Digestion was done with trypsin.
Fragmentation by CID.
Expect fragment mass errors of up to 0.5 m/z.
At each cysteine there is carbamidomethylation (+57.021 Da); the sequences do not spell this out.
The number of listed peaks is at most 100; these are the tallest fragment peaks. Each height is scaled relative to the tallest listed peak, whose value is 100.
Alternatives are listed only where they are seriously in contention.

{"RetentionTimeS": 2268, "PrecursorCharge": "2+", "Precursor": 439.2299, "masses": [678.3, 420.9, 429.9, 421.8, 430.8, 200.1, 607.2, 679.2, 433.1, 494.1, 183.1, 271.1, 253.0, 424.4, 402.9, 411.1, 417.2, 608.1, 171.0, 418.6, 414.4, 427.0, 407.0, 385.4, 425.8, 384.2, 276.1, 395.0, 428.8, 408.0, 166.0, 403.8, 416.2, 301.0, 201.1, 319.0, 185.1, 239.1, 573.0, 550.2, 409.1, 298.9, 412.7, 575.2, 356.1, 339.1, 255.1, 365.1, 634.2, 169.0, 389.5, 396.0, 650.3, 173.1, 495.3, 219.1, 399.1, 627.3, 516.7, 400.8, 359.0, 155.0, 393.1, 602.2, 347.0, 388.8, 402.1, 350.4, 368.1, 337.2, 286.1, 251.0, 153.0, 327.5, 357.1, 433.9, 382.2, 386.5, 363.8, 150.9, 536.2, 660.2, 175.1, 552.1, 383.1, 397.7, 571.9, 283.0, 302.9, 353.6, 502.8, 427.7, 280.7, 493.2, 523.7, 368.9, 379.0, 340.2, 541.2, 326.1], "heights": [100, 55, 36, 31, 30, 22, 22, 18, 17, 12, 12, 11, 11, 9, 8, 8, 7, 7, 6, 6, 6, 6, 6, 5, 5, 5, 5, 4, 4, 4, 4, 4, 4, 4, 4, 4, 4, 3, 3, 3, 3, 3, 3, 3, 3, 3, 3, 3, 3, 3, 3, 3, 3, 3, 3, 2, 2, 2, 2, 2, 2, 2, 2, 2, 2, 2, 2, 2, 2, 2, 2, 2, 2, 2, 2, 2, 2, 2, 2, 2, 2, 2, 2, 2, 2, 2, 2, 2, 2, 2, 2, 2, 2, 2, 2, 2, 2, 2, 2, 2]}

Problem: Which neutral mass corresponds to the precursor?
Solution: With 1.00728 as the proton mass, (m/z − 1.00728) × 2 = 876.445 Da.

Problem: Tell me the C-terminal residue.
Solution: Arginine, i.e. R.

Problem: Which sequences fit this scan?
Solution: AQALW[Dioxidation]TR [0.90]

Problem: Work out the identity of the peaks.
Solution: 183.1 is b2-NH3; 200.1 is b2; 253.0 is b3-H2O; 271.1 is b3; 276.1 is y2; 384.2 is b4; 429.9 is prec-H2O++; 494.1 is y3; 495.3 is y3 isotope; 602.2 is b5; 607.2 is y4; 608.1 is y4 isotope; 678.3 is y5; 679.2 is y5 isotope